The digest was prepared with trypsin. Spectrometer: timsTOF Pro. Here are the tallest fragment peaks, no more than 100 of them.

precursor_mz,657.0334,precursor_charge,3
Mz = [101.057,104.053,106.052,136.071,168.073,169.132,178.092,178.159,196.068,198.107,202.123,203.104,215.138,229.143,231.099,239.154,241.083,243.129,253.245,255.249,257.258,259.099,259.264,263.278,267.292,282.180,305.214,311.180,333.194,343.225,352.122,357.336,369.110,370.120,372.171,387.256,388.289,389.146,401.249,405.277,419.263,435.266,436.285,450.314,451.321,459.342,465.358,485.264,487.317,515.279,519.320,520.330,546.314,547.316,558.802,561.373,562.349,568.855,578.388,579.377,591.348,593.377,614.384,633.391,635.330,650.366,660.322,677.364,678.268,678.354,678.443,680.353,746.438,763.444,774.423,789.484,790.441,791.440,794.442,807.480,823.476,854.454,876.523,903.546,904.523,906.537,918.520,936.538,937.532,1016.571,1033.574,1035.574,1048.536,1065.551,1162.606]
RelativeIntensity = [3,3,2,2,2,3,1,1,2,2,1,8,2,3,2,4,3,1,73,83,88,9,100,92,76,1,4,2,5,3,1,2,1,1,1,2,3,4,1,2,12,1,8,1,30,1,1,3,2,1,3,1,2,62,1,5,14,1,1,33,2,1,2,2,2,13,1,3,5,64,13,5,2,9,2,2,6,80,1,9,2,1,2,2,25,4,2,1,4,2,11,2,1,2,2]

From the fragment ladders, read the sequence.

The neutral mass calculated from the precursor m/z 657.0334 and charge 3+ is 1968.078 Da.

y ions read from the C-terminal end; the starting point is water plus a proton (19.018):
y1 451.321: +432.303 = K(+304.21)
y2 579.377: +128.056 = Q
y3 678.443: +99.066 = V
y4 807.480: +129.037 = E
y5 936.538: +129.058 = E
Final y -> MH+: 1032.55 = an unassigned stretch

The b series goes from the N-terminus, and its starting value is a proton (1.007):
b1 419.263: +418.256 = N with the terminal +304.21
b2 547.316: +128.053 = Q
b3 678.354: +131.038 = M
b4 791.440: +113.086 = L/I
b5 904.523: +113.083 = L/I
b6 1033.574: +129.051 = E
b7 1162.606: +129.032 = E

The peptide [TMTpro]-NQMLIEEEVQK[TMTpro] is the match, with a theoretical mass of 1968.085 Da. These steps cannot tell L from I.

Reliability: near certain, 99%
Identified fragments: y1 (451.321), y2 (579.377), y3 (678.443), y4 (807.480), y5 (936.538), b1 (419.263), b2 (547.316), b3 (678.354), b4 (791.440), b5 (904.523), b6 (1033.574), b7 (1162.606), y2-NH3 (562.349), y4-H2O (789.484), y5-H2O (918.520), y6-NH3 (1048.536), b4-NH3 (774.423), a2 (519.320), a3 (650.366), a4 (763.444), a5 (876.523), immonium M (104.053), cleaved tag (305.214)